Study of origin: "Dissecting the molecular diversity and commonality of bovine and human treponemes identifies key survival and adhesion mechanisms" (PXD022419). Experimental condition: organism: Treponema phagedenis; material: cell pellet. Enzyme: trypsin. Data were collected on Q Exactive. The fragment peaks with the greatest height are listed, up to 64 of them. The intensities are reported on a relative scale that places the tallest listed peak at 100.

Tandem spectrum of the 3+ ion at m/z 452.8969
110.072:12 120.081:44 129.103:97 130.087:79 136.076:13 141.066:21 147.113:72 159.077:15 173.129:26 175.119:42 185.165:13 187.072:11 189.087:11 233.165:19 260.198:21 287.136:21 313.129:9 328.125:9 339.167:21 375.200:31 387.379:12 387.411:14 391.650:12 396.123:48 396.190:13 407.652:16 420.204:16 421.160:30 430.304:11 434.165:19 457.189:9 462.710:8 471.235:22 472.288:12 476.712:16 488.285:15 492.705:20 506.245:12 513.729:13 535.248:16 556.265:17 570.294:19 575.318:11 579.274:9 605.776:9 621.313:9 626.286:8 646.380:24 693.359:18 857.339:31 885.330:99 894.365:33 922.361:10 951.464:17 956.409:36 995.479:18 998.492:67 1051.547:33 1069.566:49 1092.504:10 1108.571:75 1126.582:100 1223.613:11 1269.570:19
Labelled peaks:
147.113  y1 +K
260.198  y2 +I
1069.566  y9
187.072  b2 +AD
885.330  b8
129.103  y1-H2O
130.087  y1-NH3
693.359  y6-NH3
1051.547  y9-H2O
159.077  a2
857.339  a8
136.076  Y immonium
Proposed peptides: {"ADTPVYAEVIIK with a calcium ion in place of two protons (+37.947 Da) (unlocalised)": "40%"}
Precursor neutral mass: 1355.669 Da